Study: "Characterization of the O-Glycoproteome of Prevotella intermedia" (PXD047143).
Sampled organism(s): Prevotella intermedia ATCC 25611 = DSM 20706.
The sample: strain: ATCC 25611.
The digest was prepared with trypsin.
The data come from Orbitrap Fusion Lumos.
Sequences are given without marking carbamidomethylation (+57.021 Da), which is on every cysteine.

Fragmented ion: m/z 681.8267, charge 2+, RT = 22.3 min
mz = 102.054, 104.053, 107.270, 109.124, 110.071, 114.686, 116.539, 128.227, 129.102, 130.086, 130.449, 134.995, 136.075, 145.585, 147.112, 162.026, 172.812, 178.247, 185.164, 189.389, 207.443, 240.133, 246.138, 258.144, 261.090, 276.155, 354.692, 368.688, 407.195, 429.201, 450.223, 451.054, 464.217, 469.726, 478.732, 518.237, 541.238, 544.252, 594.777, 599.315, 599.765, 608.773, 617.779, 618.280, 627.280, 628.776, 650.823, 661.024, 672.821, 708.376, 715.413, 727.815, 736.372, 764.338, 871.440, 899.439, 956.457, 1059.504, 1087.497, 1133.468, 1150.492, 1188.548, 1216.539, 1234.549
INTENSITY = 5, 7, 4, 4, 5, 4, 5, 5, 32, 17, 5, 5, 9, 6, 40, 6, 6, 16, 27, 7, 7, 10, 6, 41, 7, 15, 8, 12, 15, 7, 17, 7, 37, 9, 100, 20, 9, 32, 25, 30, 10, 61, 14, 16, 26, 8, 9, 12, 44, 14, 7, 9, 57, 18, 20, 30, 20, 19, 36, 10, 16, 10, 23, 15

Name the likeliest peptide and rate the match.
VLDRDHYGMEK [confident, 99%]

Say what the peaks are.
* 147.112 = y1
* 276.155 = y2
* 407.195 = y3
* 464.217 = y4
* 627.280 = y5
* 764.338 = y6
* 518.237 = y8^2
* 1150.492 = y9
* 599.315 = b5
* 736.372 = b6
* 368.688 = b6^2
* 899.439 = b7
* 450.223 = b7^2
* 956.457 = b8
* 478.732 = b8^2
* 1087.497 = b9
* 544.252 = b9^2
* 1216.539 = b10
* 608.773 = b10^2
* 129.102 = y1-18
* 130.086 = y1-17
* 258.144 = y2-18
* 1133.468 = y9-17
* 469.726 = b8-18^2
* 599.765 = b10-18^2
* 185.164 = a2
* 708.376 = a6
* 871.440 = a7
* 1059.504 = a9
* 1188.548 = a10
* 672.821 = prec-18^2
* 261.090 = int. ME
* 102.054 = Imm-E
* 104.053 = Imm-M
* 110.071 = Imm-H
* 136.075 = Imm-Y